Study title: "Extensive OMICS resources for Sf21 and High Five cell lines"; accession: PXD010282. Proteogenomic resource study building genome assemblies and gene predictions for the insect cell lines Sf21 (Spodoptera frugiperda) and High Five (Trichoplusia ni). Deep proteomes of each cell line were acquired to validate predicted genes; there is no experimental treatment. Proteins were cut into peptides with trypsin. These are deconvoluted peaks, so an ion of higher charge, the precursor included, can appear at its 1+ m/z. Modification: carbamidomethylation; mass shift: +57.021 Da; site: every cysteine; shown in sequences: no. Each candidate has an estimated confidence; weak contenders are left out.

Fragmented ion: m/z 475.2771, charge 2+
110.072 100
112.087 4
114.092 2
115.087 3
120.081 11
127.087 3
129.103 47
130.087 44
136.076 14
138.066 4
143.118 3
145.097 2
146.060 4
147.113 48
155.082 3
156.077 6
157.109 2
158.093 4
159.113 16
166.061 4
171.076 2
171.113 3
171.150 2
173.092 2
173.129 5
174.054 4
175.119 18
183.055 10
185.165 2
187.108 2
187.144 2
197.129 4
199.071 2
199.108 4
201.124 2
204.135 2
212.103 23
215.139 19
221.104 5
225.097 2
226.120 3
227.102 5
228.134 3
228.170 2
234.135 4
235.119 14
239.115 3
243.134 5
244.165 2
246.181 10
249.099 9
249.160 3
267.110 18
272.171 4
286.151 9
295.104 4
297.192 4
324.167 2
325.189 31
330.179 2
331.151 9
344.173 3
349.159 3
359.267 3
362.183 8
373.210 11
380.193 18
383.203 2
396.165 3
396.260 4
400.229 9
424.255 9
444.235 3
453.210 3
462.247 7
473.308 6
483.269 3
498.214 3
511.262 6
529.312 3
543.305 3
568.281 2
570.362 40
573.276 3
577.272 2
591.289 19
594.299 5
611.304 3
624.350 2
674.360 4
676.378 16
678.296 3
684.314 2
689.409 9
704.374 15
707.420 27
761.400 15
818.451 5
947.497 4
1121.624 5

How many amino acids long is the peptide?
Its length is 8 residues.

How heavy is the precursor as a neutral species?
With 1.00728 as the proton mass, (m/z − 1.00728) × 2 = 948.540 Da.

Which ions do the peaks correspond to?
110.072  imm(H)
129.103  y1-H2O
130.087  y1-NH3
147.113  y1
212.103  internal PN
215.139  a2
228.134  internal NI
228.170  y2-H2O
235.119  internal HP
239.115  internal EH-CO
243.134  b2
246.181  y2
249.099  internal EH-H2O
267.110  internal EH
325.189  internal PNI
349.159  internal HPN
359.267  y3
362.183  b3-H2O
380.193  b3
424.255  internal PNIV
462.247  internal HPNI
473.308  y4
570.362  y5
573.276  b5-H2O
591.289  b5
676.378  a6
704.374  b6
707.420  y6
818.451  y7-H2O

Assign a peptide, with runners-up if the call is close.
LEHPNIVK
Reliability: very strong

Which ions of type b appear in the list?
b2, b3, b5 and b6.